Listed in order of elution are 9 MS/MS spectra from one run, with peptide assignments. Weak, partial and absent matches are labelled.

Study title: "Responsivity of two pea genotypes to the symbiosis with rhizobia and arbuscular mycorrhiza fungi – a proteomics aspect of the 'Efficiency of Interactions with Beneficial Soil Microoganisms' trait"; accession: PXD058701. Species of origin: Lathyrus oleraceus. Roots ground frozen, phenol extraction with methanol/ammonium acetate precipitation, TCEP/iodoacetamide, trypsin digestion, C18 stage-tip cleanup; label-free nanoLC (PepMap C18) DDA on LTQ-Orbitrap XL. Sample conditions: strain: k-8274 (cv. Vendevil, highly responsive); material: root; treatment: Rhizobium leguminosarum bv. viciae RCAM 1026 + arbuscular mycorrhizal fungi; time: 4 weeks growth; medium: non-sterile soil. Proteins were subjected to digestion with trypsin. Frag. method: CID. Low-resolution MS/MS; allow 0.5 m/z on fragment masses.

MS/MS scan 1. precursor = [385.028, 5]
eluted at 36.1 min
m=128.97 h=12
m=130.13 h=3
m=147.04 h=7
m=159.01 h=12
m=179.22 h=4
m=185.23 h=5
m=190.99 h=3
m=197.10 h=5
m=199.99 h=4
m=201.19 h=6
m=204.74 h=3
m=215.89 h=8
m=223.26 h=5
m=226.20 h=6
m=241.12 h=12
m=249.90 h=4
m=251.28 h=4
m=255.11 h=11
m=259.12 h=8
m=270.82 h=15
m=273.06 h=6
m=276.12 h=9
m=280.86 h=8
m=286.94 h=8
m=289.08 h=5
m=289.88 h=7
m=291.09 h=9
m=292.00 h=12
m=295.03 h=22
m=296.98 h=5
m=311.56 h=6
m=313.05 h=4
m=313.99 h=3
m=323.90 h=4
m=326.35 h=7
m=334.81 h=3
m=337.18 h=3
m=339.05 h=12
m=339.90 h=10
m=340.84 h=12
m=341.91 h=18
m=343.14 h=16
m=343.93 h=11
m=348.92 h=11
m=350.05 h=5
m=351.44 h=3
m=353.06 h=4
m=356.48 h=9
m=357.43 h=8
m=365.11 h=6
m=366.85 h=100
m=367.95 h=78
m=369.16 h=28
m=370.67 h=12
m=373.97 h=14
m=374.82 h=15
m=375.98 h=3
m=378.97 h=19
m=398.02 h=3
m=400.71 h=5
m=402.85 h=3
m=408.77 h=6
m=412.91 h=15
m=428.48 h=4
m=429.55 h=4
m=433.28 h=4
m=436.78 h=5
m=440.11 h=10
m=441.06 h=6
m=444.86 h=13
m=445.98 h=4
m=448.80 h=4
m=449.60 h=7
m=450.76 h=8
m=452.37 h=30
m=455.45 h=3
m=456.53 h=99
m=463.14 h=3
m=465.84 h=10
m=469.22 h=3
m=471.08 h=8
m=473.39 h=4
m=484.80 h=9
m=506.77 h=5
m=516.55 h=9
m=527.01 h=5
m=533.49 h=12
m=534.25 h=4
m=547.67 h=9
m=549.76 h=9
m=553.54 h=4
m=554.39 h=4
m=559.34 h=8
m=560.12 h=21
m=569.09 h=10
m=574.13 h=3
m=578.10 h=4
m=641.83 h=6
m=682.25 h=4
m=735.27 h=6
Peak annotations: none made
Best hit: no confident match
Precursor neutral mass: 1920.104 Da

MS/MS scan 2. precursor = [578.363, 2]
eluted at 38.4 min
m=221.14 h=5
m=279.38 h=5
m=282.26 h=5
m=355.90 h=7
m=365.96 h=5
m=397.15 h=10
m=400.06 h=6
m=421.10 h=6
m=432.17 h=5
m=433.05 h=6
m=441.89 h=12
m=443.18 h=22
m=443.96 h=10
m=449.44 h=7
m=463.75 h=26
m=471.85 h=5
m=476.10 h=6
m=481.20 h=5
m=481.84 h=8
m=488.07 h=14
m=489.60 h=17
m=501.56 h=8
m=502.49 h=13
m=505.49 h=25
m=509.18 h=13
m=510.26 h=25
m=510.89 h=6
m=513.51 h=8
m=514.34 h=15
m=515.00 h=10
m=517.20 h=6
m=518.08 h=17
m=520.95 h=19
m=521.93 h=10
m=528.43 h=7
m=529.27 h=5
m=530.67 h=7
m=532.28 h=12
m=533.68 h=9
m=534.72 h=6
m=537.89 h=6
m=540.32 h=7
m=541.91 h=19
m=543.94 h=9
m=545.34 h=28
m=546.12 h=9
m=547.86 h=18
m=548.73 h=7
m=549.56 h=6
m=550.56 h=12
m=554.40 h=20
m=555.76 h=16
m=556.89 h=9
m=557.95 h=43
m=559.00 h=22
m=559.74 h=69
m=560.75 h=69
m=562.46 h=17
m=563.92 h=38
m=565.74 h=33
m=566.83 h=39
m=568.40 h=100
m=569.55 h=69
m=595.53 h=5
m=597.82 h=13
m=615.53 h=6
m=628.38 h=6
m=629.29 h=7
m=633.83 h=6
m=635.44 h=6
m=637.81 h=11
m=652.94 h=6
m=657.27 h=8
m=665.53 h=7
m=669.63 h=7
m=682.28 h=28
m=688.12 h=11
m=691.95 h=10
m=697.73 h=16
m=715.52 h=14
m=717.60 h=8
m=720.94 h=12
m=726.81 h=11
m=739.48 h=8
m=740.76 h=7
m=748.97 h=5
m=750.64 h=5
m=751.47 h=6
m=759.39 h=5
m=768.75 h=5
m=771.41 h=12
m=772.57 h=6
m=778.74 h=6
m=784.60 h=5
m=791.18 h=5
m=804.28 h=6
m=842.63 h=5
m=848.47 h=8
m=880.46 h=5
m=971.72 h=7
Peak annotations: none made
Best hit: no confident match
Precursor neutral mass: 1154.711 Da

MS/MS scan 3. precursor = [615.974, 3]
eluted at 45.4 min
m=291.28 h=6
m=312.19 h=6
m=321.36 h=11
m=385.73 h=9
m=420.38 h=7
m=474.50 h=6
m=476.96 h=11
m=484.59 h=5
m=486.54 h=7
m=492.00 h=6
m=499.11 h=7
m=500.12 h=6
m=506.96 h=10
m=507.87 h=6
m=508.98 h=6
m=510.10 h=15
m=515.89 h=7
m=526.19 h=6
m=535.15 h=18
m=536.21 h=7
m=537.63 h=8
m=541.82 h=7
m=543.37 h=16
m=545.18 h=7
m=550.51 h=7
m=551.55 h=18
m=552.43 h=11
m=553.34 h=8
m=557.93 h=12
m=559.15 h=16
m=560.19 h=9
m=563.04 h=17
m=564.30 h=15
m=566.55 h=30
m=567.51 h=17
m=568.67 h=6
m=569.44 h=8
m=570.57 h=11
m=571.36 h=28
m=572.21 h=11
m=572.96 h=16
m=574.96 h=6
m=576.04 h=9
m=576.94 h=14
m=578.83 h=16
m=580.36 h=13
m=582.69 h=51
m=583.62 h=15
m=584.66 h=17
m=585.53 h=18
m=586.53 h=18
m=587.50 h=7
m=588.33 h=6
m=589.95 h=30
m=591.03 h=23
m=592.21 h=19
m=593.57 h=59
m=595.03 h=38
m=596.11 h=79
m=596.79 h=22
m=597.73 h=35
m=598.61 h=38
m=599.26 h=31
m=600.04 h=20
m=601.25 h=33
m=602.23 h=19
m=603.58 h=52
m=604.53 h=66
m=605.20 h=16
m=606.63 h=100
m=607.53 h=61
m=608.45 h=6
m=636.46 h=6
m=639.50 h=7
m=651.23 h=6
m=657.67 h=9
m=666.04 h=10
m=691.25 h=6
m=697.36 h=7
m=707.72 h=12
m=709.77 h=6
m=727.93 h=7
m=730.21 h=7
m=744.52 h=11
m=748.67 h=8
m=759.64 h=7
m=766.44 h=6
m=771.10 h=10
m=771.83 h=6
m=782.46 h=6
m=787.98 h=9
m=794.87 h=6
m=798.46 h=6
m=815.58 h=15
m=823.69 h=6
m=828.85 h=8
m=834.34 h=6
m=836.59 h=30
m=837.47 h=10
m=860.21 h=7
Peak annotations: none made
Best hit: unknown
Precursor neutral mass: 1844.900 Da

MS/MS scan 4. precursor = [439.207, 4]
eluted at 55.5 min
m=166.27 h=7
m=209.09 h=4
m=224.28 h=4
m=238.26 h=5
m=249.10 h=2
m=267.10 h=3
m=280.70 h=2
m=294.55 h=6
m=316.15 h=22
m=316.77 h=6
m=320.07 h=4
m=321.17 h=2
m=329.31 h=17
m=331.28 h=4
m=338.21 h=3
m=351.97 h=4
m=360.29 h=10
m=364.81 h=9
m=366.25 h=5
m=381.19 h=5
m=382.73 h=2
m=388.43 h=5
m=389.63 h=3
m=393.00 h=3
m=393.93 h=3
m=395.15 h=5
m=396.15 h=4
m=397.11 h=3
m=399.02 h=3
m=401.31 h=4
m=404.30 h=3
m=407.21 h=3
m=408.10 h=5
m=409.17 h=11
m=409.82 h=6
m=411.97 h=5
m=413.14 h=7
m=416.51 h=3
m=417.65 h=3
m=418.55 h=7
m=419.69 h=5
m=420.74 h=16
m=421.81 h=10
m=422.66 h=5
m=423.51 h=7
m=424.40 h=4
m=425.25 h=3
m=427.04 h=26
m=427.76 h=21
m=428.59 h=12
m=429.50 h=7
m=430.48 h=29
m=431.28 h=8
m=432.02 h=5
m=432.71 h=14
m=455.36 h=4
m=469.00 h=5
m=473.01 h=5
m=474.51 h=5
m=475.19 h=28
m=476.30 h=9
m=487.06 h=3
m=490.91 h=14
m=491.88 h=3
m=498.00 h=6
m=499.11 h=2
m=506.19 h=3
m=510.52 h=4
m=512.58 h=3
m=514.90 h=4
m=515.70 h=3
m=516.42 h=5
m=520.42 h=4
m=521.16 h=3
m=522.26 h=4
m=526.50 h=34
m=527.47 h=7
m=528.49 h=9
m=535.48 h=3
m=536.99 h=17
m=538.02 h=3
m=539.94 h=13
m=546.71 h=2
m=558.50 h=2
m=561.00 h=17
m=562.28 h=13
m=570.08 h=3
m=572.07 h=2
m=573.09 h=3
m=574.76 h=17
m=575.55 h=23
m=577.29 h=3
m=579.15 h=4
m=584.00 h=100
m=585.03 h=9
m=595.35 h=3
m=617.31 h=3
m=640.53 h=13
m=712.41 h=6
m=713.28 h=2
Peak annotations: none made
Best hit: not identified
Precursor neutral mass: 1752.799 Da

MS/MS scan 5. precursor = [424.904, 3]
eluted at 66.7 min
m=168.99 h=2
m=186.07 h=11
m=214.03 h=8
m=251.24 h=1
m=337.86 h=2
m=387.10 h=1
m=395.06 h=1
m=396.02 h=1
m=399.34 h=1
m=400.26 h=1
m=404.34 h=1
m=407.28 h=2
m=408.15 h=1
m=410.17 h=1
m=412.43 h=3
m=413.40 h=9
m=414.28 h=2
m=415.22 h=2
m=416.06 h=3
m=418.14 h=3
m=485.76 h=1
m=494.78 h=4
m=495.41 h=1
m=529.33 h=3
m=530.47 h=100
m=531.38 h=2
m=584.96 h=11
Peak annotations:
mz,ion
530.47,y11++
186.07,a2 or y2-H2O
413.40,b4
214.03,b2
494.78,y10++
337.86,y7++
414.28,b4 M+1
Best hit: NVAQADASIKAGK (confidence 70%)
Precursor neutral mass: 1271.690 Da

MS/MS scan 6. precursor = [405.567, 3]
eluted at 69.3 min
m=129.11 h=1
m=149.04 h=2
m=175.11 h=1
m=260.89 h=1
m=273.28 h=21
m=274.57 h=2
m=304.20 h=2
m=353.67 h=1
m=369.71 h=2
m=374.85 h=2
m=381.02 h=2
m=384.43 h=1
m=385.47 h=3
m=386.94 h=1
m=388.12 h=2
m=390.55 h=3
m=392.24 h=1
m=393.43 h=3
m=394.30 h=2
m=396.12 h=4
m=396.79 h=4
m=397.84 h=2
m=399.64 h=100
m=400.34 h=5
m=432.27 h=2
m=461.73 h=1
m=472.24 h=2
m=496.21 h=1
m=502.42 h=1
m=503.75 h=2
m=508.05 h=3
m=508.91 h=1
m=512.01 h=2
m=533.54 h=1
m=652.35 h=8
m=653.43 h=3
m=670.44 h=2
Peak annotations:
mz,ion
399.64,parent-H2O+++
273.28,y4++
652.35,b6-H2O
508.05,y8++
653.43,b6-H2O M+1
385.47,b4
512.01,b9-H2O++
432.27,y3
472.24,y7++
Best hit: EAALREIKER (confidence 85%)
Molecular formula: C51H91N17O17 | Calculated monoisotopic mass: 1213.6779 Da | Intensity explained: 72% | Cleavages seen: 5 of 9 | Precursor neutral mass: 1213.679 Da

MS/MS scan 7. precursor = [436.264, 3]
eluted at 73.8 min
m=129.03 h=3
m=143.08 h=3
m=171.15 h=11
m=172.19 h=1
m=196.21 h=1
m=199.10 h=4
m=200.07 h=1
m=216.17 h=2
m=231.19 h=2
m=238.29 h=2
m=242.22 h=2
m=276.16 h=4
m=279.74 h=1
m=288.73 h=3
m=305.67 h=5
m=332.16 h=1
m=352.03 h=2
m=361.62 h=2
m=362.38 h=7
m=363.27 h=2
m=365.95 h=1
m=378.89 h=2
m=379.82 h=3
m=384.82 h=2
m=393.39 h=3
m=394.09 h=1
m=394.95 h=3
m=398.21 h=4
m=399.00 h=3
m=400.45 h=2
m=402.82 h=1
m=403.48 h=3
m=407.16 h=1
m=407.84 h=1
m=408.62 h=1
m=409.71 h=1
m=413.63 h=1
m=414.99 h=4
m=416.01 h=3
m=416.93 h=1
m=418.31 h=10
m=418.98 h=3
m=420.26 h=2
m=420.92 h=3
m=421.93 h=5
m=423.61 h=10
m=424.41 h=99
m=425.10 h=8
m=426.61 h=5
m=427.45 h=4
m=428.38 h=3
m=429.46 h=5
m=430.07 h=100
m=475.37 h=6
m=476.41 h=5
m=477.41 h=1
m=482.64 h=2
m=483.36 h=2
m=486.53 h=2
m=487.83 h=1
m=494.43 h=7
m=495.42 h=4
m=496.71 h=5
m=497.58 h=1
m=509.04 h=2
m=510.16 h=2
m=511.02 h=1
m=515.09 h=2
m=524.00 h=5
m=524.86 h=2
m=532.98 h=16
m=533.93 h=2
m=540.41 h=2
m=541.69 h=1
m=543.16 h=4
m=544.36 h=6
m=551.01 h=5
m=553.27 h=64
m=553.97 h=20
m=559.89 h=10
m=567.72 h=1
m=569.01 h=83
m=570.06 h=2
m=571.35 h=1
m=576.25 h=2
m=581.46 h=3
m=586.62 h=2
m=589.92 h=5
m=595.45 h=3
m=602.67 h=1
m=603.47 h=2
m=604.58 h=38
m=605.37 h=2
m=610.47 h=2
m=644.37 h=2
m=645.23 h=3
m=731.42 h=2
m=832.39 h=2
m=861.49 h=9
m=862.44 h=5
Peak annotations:
mz,ion
569.01,y10++
604.58,y11++
171.15,b2
418.31,a4
559.89,y10-H2O++
861.49,y8
362.38,y3
475.37,y4
862.44,y8 M+1
832.39,b8
363.27,y3 M+1
Best hit: VAFKPTSTISKK (confidence 90%)
Molecular formula: C60H103N15O17 | Calculated monoisotopic mass: 1305.7656 Da | Intensity explained: 26% | Cleavages seen: 5 of 11 | From protein: Chorismate synthase (KIW84_064972, A0A9D5A8Z2) | Precursor neutral mass: 1305.770 Da

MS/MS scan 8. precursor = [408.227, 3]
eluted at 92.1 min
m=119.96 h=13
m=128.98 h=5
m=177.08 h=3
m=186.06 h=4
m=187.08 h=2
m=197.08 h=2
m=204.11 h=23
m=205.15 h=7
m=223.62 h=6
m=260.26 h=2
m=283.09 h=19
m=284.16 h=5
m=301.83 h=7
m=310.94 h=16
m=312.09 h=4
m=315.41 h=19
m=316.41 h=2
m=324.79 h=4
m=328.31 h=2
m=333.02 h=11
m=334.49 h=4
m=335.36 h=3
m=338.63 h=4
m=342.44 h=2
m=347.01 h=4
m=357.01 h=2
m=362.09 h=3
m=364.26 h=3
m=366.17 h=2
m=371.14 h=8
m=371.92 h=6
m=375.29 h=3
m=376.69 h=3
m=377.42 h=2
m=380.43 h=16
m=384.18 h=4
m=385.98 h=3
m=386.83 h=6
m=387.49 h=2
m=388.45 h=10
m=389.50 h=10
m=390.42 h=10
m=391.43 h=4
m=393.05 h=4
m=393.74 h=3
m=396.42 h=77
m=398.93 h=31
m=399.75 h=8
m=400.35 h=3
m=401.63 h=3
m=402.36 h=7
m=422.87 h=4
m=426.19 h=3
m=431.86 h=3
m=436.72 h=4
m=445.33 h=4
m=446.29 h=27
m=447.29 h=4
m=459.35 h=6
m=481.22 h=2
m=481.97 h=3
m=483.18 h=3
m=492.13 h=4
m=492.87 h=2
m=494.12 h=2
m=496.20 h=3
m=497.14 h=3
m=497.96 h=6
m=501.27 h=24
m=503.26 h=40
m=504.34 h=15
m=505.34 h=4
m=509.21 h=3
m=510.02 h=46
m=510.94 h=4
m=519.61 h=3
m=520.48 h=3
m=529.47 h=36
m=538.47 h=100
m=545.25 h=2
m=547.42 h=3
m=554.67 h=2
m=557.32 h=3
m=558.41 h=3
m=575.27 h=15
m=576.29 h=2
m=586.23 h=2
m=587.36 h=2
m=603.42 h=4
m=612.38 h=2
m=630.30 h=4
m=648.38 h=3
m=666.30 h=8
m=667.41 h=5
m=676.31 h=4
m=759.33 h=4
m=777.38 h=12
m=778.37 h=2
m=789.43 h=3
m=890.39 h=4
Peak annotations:
mz,ion
538.47,y10++
510.02,y9++
446.29,y4
204.11,y2
380.43,b7-H2O++
575.27,y5
119.96,immonium F
777.38,b7
333.02,y3
676.31,y6
890.39,b8
447.29,y4 M+1
789.43,y7
648.38,b6
177.08,a2
576.29,y5 M+1
778.37,b7 M+1
Best hit: FGTKLTEIEGK (confidence 99%)
Molecular formula: C55H91N13O18 | Calculated monoisotopic mass: 1221.6605 Da | Intensity explained: 34% | Cleavages seen: 8 of 10 | Precursor neutral mass: 1221.659 Da

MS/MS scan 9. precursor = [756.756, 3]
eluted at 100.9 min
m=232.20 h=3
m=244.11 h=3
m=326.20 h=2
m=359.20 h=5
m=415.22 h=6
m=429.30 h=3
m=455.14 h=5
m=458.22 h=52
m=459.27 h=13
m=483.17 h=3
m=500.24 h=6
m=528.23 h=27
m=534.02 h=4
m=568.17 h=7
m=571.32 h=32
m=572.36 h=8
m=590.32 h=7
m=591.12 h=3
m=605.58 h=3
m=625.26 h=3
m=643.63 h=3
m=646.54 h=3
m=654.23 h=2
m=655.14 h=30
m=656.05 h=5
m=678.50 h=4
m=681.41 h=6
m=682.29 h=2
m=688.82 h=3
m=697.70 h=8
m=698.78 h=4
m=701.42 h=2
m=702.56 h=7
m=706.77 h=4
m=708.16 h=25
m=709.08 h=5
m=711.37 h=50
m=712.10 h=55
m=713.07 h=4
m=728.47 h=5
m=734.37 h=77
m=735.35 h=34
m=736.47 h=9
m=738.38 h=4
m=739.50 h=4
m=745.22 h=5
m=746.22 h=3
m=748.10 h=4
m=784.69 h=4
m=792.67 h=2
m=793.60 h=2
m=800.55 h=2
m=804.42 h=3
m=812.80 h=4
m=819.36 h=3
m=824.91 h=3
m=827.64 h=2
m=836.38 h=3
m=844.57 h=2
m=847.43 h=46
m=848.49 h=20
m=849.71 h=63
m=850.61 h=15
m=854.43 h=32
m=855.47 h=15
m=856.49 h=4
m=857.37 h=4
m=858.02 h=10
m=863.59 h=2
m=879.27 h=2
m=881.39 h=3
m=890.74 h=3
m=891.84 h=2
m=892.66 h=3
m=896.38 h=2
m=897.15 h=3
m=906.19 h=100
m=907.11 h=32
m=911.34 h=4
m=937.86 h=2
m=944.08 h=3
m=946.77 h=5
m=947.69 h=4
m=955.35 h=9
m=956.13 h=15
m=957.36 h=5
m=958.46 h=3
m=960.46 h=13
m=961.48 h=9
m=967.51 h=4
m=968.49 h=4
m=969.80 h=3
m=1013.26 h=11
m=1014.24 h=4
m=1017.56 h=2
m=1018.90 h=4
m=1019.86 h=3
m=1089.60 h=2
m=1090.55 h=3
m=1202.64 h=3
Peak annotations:
mz,ion
906.19,b16++
734.37,y6
849.71,b15++
458.22,y4
711.37,b13++
847.43,y7
735.35,y6 M+1
854.43,b8
571.32,y5
655.14,b12++
708.16,y12++
848.49,y7 M+1
855.47,b8 M+1
459.27,y4 M+1
960.46,y8
1013.26,y17++
961.48,y8 M+1
572.36,y5 M+1
738.38,b7-NH3
232.20,y2
244.11,b3
1202.64,y10
1089.60,y9
Best hit: SGVVKHFVPDLEIIYIPEGR (confidence 90%)
Molecular formula: C106H166N26O29 | Calculated monoisotopic mass: 2267.2314 Da | Intensity explained: 60% | Cleavages seen: 10 of 19 | From protein: AB hydrolase-1 domain-containing protein (KIW84_057505, A0A9D4X193) | Precursor neutral mass: 2267.246 Da